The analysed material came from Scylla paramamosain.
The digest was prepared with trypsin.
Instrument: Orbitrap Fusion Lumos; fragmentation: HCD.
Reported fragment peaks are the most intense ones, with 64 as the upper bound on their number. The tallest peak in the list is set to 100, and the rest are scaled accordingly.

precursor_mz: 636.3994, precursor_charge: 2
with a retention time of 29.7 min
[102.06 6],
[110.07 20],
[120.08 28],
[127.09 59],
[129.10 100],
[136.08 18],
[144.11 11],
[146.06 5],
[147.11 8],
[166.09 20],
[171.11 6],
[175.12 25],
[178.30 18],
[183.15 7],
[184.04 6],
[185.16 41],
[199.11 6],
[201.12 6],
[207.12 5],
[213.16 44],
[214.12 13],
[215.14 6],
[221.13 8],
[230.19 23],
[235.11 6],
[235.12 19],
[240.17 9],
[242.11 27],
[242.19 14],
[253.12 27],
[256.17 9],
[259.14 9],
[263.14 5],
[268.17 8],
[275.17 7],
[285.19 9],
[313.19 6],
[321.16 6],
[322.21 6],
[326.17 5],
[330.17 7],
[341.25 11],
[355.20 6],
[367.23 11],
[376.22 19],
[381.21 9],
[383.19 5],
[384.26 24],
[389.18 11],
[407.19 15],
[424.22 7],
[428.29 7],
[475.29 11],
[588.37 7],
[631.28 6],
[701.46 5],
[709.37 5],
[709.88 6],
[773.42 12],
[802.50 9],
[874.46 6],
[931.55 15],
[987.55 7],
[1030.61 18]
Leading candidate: LKVETLLVTGAK
Estimated confidence: 90%
PTMs: none
Formula: C58H106N14O17
Monoisotopic mass: 1270.7860 Da
Error: -1.4 ppm
Intensity explained: 26%
Cleavages seen: 9 of 11
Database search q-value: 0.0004
Interpreted peaks:
[102.06 6] = E immonium,
[110.07 20] = unassigned,
[120.08 28] = unassigned,
[127.09 59] = unassigned,
[129.10 100] = y1-H2O,
[136.08 18] = unassigned,
[144.11 11] = unassigned,
[146.06 5] = unassigned,
[147.11 8] = y1,
[166.09 20] = unassigned,
[171.11 6] = unassigned,
[175.12 25] = unassigned,
[178.30 18] = unassigned,
[183.15 7] = unassigned,
[184.04 6] = unassigned,
[185.16 41] = unassigned,
[199.11 6] = unassigned,
[201.12 6] = y2-NH3,
[207.12 5] = unassigned,
[213.16 44] = unassigned,
[214.12 13] = unassigned,
[215.14 6] = unassigned,
[221.13 8] = unassigned,
[230.19 23] = unassigned,
[235.11 6] = unassigned,
[235.12 19] = unassigned,
[240.17 9] = unassigned,
[242.11 27] = unassigned,
[242.19 14] = b2,
[253.12 27] = unassigned,
[256.17 9] = unassigned,
[259.14 9] = unassigned,
[263.14 5] = unassigned,
[268.17 8] = unassigned,
[275.17 7] = y3,
[285.19 9] = unassigned,
[313.19 6] = unassigned,
[321.16 6] = unassigned,
[322.21 6] = unassigned,
[326.17 5] = unassigned,
[330.17 7] = unassigned,
[341.25 11] = b3,
[355.20 6] = unassigned,
[367.23 11] = unassigned,
[376.22 19] = y4,
[381.21 9] = unassigned,
[383.19 5] = unassigned,
[384.26 24] = unassigned,
[389.18 11] = unassigned,
[407.19 15] = unassigned,
[424.22 7] = unassigned,
[428.29 7] = unassigned,
[475.29 11] = y5,
[588.37 7] = y6,
[631.28 6] = unassigned,
[701.46 5] = y7,
[709.37 5] = unassigned,
[709.88 6] = unassigned,
[773.42 12] = unassigned,
[802.50 9] = y8,
[874.46 6] = unassigned,
[931.55 15] = y9,
[987.55 7] = unassigned,
[1030.61 18] = y10